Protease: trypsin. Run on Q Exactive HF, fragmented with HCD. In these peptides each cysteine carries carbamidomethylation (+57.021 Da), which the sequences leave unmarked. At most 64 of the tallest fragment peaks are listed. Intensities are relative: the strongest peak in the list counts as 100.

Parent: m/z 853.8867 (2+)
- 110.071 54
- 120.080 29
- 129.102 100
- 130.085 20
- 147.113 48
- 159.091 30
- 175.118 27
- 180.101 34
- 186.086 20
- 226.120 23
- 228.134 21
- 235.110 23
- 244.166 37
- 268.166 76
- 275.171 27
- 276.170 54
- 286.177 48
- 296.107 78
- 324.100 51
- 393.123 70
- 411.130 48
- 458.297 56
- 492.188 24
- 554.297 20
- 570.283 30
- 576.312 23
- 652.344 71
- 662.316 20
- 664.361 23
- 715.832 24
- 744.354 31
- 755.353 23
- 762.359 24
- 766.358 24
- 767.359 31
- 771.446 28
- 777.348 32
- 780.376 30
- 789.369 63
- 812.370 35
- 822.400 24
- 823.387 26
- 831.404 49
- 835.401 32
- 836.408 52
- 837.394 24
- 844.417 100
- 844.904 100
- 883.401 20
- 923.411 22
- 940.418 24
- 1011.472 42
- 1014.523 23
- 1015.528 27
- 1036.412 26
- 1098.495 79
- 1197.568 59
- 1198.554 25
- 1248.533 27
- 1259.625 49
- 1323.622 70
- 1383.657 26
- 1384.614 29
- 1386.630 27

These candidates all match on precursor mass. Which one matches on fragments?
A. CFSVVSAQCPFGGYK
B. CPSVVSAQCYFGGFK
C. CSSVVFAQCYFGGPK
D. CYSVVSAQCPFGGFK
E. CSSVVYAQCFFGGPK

D = CYSVVSAQCPFGGFK. Looking at matched b and y ions, we get 1 for A, 1 for B, 2 for C, 10 for D and 6 for E.

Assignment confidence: very strong, 99%
Ions assigned:
- y1-H2O, 129.102
- y10, 1098.495
- a2, 296.107
- int. SVV-H2O, 268.166
- y6, 652.344
- b3-H2O, 393.123
- y11, 1197.568
- y2-H2O, 276.170
- b2, 324.100
- y1, 147.113
- int. SVV, 286.177
- b3, 411.130
- y9, 1011.472
- y7, 812.370
- F immonium, 120.080
- y13, 1383.657
- y8, 940.418
- b4-H2O, 492.188
- y8-NH3, 923.411
- y1-NH3, 130.085